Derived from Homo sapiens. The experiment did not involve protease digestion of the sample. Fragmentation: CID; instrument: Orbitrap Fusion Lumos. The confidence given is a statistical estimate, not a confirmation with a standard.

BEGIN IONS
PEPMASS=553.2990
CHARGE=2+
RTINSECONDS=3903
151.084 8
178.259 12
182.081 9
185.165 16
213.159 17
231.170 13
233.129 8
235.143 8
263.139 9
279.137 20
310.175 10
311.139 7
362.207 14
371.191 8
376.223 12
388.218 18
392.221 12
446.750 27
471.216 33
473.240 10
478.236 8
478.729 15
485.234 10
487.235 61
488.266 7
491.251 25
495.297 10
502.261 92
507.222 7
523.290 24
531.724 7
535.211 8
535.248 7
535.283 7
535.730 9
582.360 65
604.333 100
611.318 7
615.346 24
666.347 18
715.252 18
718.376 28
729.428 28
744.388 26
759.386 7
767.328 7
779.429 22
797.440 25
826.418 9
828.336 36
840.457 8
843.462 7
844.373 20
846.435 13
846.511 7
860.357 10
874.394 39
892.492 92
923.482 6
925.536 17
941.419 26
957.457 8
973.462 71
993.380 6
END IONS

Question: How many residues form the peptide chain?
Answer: 9 amino acid residues.

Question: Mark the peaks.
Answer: y3 388.218, y4 502.261, y5 615.346, y6 744.388, y7 843.462, b2 263.139, b3 362.207, b4 491.251, b5 604.333, b6 718.376, b7 846.435, y3-NH3 371.191, y4-NH3 485.234, b4-H2O 473.240, a2 235.143

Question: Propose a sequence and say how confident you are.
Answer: VYVELNQQI
Confidence in the match: 99%
Apparently also in the isolation window: VIYFPPLQK, 2+, precursor 552.83. Ions: b2 213.159, b3 376.223, b4 523.290, y5 582.360, y6 729.428, y7 892.492